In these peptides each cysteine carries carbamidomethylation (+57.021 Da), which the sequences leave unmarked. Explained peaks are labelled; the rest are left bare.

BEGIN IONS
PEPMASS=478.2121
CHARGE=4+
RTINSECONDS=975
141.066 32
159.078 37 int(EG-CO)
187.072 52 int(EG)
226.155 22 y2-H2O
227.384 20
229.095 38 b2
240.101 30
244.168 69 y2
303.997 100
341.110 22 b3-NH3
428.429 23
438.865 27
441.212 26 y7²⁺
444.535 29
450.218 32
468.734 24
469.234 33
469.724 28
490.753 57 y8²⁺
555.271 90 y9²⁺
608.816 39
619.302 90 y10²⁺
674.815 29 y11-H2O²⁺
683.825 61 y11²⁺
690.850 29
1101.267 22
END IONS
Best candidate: NNEGEEQEVRDDNHPK [probable]
Molecular formula: C75H116N26O33
Theoretical neutral mass: 1908.8198 Da
Precursor error: -0.3 ppm
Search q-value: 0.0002
Source protein: Golgi integral membrane protein 4 (GOLIM4, E1BAB5)
Position in protein: 651-666
Neutral mass: 1908.819 Da

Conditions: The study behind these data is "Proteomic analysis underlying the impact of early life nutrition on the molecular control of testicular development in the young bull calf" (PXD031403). Material from Bos taurus was analysed. Experimental condition: material: testes parenchyma. The protease here was trypsin. Fragmentation: HCD; instrument: Q Exactive.